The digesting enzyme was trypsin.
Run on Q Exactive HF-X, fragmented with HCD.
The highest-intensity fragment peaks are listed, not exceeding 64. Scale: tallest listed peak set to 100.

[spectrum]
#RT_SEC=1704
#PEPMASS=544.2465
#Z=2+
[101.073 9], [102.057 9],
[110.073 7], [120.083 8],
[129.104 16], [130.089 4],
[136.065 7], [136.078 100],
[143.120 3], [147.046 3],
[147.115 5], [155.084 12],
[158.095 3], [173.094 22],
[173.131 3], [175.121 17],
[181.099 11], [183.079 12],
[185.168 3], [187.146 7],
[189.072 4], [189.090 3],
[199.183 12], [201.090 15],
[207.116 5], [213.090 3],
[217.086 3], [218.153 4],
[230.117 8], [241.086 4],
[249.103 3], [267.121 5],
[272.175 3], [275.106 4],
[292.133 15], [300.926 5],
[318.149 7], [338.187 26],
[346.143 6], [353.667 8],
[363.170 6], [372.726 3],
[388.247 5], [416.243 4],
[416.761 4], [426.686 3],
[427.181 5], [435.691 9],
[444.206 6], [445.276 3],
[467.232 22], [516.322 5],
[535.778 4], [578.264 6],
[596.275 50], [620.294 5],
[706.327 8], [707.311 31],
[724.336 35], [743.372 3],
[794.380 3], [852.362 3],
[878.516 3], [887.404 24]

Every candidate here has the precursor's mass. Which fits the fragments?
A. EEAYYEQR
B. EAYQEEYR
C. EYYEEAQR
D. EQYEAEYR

Choice B, EAYQEEYR. b and y ions matched to peaks: 1 for A, 8 for B, 1 for C and 3 for D.

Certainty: secure, 99%
Fragment assignments:
| m/z | ion |
|---|---|
| 136.078 | imm. Y |
| 596.275 | y4 |
| 724.336 | y5 |
| 707.311 | y5-NH3 |
| 338.187 | y2 |
| 887.404 | y6 |
| 173.094 | a2 |
| 467.232 | y3 |
| 175.121 | y1 |
| 292.133 | YQ internal |
| 201.090 | b2 |
| 183.079 | b2-H2O |
| 435.691 | y6-NH3++ |
| 102.057 | a1 |
| 101.073 | imm. Q |
| 706.327 | y5-H2O |
| 353.667 | y5-H2O++ |
| 346.143 | b3-H2O |
| 363.170 | AYQ internal |
| 444.206 | y6++ |
| 578.264 | y4-H2O |
| 158.095 | y1-NH3 |